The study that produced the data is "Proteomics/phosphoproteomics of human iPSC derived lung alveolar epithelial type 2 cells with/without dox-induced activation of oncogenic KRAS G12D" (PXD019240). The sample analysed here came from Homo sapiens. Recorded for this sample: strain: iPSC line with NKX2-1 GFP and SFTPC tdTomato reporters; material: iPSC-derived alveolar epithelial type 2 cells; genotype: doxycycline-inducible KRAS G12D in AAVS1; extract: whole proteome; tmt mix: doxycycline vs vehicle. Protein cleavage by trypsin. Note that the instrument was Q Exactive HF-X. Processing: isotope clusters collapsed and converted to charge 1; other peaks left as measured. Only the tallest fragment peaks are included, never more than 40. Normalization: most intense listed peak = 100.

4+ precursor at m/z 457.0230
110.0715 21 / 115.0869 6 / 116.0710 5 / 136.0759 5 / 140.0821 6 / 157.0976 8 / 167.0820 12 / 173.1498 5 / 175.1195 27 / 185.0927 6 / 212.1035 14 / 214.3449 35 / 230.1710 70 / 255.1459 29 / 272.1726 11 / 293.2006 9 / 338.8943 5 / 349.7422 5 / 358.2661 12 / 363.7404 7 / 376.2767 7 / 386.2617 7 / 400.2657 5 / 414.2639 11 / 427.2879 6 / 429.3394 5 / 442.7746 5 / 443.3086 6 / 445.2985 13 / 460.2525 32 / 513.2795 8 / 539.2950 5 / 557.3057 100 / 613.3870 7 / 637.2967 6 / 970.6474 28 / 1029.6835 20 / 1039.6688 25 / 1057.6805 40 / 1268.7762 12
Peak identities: 175.1195 (y1 +R), 272.1726 (y2 +P), 460.2525 (y4 +ST), 557.3057 (y5 +P), 445.2985 (b2 +K[TMT6plex]S), 613.3870 (b4 +PA), 970.6474 (b5 +K[TMT6plex]), 1057.6805 (b6 +S), 1268.7762 (b8 +PN), 255.1459 (y2-NH3), 539.2950 (y5-H2O), 427.2879 (b2-H2O), 1039.6688 (b6-H2O), 1029.6835 (a6), 157.0976 (int SP-CO), 167.0820 (int SP-H2O), 185.0927 (int SP), 212.1035 (int PN), 230.1710 (whole tag)
Peptide: K[TMT6plex]SPAK[TMT6plex]SPNPSTPR
Reliability: 75%
Competing matches: [TMT6plex]-KSPAK[TMT6plex]SPNPSTPR 25%
Same sequence; the site is what is uncertain.